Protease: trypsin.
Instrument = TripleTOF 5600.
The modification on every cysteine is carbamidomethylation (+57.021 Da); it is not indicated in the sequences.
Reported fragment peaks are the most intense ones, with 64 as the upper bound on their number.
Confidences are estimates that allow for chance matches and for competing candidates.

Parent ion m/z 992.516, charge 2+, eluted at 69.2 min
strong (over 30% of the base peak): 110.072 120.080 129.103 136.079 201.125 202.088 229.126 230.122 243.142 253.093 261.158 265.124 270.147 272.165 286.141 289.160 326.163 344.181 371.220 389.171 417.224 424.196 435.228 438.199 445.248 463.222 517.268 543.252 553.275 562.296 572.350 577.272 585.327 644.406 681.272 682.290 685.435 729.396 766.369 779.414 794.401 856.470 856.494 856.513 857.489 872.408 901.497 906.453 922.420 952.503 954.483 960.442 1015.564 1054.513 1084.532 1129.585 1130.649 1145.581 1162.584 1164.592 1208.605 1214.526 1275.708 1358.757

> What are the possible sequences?
AVDLYM(+15.99)LFNSELALVNR [confident, 99%]

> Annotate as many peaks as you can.
F immonium = 120.080, b3 = 286.141, y2 = 289.160, b5 = 562.296, y5 = 572.350, y6 = 685.435, y8 = 901.497, y9 = 1015.564, y10-NH3 = 1145.581, y11 = 1275.708

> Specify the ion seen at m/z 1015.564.
The signal at m/z 1015.564 corresponds to y9, namely the last 9 residues (NSELALVNR), charge 1+.

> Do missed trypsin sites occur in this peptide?
Zero missed sites.